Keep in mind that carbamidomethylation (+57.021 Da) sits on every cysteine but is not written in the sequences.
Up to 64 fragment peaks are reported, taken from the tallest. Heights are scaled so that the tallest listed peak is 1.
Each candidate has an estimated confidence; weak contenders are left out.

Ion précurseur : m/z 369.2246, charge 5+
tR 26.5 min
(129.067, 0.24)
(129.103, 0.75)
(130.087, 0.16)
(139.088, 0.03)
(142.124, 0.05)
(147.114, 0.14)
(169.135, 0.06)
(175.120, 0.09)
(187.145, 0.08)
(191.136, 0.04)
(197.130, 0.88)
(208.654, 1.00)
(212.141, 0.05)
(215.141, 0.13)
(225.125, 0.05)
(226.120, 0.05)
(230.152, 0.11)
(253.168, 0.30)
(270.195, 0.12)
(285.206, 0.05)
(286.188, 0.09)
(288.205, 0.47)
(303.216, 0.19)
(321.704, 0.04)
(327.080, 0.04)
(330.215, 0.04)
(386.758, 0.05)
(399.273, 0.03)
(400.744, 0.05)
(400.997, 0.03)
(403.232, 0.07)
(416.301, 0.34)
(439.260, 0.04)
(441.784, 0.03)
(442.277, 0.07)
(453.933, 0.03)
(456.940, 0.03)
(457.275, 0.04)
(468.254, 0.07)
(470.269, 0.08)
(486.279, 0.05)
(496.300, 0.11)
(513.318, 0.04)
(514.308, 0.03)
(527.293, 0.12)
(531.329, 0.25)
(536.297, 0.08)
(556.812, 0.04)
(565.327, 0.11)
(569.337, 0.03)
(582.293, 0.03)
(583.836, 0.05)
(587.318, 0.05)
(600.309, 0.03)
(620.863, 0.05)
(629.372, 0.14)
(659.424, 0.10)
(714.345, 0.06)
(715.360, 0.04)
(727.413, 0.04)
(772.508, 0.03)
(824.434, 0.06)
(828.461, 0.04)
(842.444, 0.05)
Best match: EILTKKNDQIKDLRK, 99%
Mods: none; Theoretical neutral mass: 1841.0734 Da; Precursor mass error: +7.1 ppm; Bonds covered: 9 of 14; Source protein: Leucine zipper transcription factor-like protein 1 (LZTFL1, Q9NQ48); Protein's organism: Homo sapiens; Observed mass: 1841.087 Da; Residues the ladder does not order: E1-L3, T4-K5, N7-Q9
Fragment matches:
(129.067, 0.24) <?>
(129.103, 0.75) <y1-H2O>
(130.087, 0.16) <y1-NH3>
(139.088, 0.03) <?>
(142.124, 0.05) <?>
(147.114, 0.14) <y1>
(169.135, 0.06) <?>
(175.120, 0.09) <?>
(187.145, 0.08) <?>
(191.136, 0.04) <?>
(197.130, 0.88) <?>
(208.654, 1.00) <y3++>
(212.141, 0.05) <internal TK-H2O>
(215.141, 0.13) <a2>
(225.125, 0.05) <b2-H2O>
(226.120, 0.05) <?>
(230.152, 0.11) <internal TK>
(253.168, 0.30) <?>
(270.195, 0.12) <internal LR>
(285.206, 0.05) <y2-H2O>
(286.188, 0.09) <y2-NH3>
(288.205, 0.47) <?>
(303.216, 0.19) <y2>
(321.704, 0.04) <y5-NH3++>
(327.080, 0.04) <?>
(330.215, 0.04) <y5++>
(386.758, 0.05) <y6++>
(399.273, 0.03) <y3-NH3>
(400.744, 0.05) <?>
(400.997, 0.03) <?>
(403.232, 0.07) <?>
(416.301, 0.34) <y3>
(439.260, 0.04) <b4-H2O>
(441.784, 0.03) <y7-H2O++>
(442.277, 0.07) <y7-NH3++>
(453.933, 0.03) <?>
(456.940, 0.03) <?>
(457.275, 0.04) <?>
(468.254, 0.07) <?>
(470.269, 0.08) <?>
(486.279, 0.05) <?>
(496.300, 0.11) <y12+++>
(513.318, 0.04) <y4-H2O>
(514.308, 0.03) <y4-NH3>
(527.293, 0.12) <?>
(531.329, 0.25) <y4>
(536.297, 0.08) <?>
(556.812, 0.04) <y9-NH3++>
(565.327, 0.11) <y9++>
(569.337, 0.03) <?>
(582.293, 0.03) <?>
(583.836, 0.05) <?>
(587.318, 0.05) <?>
(600.309, 0.03) <?>
(620.863, 0.05) <y10-NH3++>
(629.372, 0.14) <y10++>
(659.424, 0.10) <y5>
(714.345, 0.06) <?>
(715.360, 0.04) <?>
(727.413, 0.04) <?>
(772.508, 0.03) <y6>
(824.434, 0.06) <?>
(828.461, 0.04) <?>
(842.444, 0.05) <?>

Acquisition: Derived from Homo sapiens. Proteolytic enzyme: trypsin. Fragmentation = HCD.